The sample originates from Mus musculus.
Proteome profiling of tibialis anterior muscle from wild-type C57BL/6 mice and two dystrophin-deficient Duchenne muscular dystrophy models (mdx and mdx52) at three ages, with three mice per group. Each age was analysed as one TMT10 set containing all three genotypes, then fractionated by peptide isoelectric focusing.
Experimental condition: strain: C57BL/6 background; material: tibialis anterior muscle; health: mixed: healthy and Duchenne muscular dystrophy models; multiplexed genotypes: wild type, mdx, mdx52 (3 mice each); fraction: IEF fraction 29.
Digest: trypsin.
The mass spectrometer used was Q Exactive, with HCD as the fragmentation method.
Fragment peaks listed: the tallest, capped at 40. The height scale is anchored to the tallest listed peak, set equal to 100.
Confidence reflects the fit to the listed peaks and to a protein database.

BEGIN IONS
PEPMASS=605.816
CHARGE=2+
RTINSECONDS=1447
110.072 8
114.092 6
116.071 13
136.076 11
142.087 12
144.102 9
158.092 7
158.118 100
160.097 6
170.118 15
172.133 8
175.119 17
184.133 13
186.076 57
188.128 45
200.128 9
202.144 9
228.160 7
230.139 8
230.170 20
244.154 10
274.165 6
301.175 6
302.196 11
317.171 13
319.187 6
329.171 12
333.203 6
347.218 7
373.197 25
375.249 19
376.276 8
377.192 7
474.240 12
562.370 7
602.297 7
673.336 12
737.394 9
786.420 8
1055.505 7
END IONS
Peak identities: y1 at 175.12 | y6 at 737.39 | b2 at 474.24 | b3 at 602.30 | b4 at 673.34 | b5 at 786.42 | y1-NH3 at 158.09 | immonium Y at 136.08 | tag ion at 230.17
Possible identities:
  [+229.1629]-EDQALYSR | high, 90%
Modifications: a TMT 6/10/11-plex tag on the N-terminus
Bonds covered: 5 of 7
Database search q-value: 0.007
Protein: 5-hydroxymethyl-dUMP N-hydrolase (Dnph1, Q80VJ3)
Location: 23-30
Species: Mus musculus
Residues the ladder does not order: E1-D2, Y6-S7